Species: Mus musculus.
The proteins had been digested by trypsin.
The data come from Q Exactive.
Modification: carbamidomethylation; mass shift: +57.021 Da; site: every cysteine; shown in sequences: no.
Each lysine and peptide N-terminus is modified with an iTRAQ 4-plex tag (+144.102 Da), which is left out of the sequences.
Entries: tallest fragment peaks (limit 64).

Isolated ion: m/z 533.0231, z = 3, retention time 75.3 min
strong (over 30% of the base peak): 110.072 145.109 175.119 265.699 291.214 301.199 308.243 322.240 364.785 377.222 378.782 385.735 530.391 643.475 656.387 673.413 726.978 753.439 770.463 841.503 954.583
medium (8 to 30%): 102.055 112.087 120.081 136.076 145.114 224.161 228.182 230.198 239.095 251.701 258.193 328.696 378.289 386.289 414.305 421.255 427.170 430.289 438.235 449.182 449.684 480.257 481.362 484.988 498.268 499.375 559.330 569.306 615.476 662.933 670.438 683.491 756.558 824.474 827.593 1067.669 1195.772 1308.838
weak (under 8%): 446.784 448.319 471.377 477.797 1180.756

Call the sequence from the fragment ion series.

Charge 3+ and m/z 533.0231 put the neutral mass of the precursor at 1596.047 Da.

In the y series, reading runs from the C-terminus and begins at water plus a proton (19.018):
y1 291.214: +272.196 = K(+144.10)
y ion 673.413: +382.199 = a gap, not read here
y ion 770.463: +97.050 = P
y ion 841.503: +71.040 = A
y ion 954.583: +113.080 = L/I
y ion 1067.669: +113.086 = L/I
From the final y ion to the whole peptide (MH+): 529.39 = a gap that may be K(+144.10) + L/I, after taking off the terminal +144.10 (this step gives no order)

b series read N-terminus first; origin at a proton (1.007):
b1 258.193: +257.186 = L/I with the terminal +144.10
b2 530.391: +272.198 = K(+144.10)
b3 643.475: +113.084 = L/I
b4 756.558: +113.083 = L/I
b5 827.593: +71.035 = A

Together the steps give LKLLAP<gap 382.199>K, with each open stretch written as its mass. Each L may be isoleucine.

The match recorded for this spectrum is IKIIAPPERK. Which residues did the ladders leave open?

Gap 382.199 -> PER (382.196)
The whole peptide comes to 1596.045 Da, against 1596.047 measured.

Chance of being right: 0.99
Fragment assignments: 770.463 y5+, 322.240 b3++, 145.109 cleaved tag, 385.735 y5++, 841.503 y6+, 378.782 b4++, 265.699 b2++, 291.214 y1+, 753.439 y5-NH3+, 530.391 b2+, 656.387 y4-NH3+, 643.475 b3+, 954.583 y7+, 673.413 y4+, 377.222 y5-NH3++, 670.438 y9++, 224.161 y2++, 386.289 internal-KI, 414.305 b5++, 827.593 b5+, 1067.669 y8+, 328.696 y4-NH3++, 258.193 b1+, 756.558 b4+, 230.198 a1+, 480.257 internal-PPER, 430.289 y2-NH3+, 102.055 imm(E), 824.474 y6-NH3+, 559.330 y3-NH3+, 499.375 internal-KII, 421.255 y6++, 615.476 a3+, 112.087 imm(R-NH3), 477.797 y7++